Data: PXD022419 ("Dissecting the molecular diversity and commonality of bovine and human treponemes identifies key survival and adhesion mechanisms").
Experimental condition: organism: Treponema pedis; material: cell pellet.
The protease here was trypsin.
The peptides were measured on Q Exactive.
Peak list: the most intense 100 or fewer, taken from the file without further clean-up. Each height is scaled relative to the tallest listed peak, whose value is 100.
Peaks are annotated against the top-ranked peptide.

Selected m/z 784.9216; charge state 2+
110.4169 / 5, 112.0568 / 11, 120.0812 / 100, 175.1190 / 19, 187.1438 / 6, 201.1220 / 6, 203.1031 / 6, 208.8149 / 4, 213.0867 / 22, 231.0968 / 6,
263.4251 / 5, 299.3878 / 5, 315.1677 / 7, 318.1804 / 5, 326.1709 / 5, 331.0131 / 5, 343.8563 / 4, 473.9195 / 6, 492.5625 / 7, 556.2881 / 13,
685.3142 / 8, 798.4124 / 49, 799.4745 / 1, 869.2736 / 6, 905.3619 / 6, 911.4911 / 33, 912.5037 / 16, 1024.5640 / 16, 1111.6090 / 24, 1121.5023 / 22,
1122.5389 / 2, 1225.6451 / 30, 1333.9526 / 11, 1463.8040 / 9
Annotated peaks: 175.1190 = y(1) +R; 556.2881 = y(4) +SFF; 685.3142 = y(5) +E; 798.4124 = y(6) +L; 911.4911 = y(7) +L; 1024.5640 = y(8) +L; 1111.6090 = y(9) +S; 1225.6451 = y(10) +N; 231.0968 = b(2) +ET; 213.0867 = b(2)-H2O; 326.1709 = b(3)-H2O; 203.1031 = a(2); 201.1220 = int SL; 315.1677 = int INS; 120.0812 = imm(F)
Proposed peptide: ETINSLLLESFFR (confidence 0.99)
Mods: none | Molecular formula: C72H113N17O22 | Calculated monoisotopic mass: 1567.8246 Da | Mass error: +2.6 ppm | Explained intensity: 72% | Bond coverage: 9 of 12 | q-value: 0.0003 | Protein match: Uncharacterized protein (TPE_1808, S5ZNU5) | Neutral mass: 1567.829 Da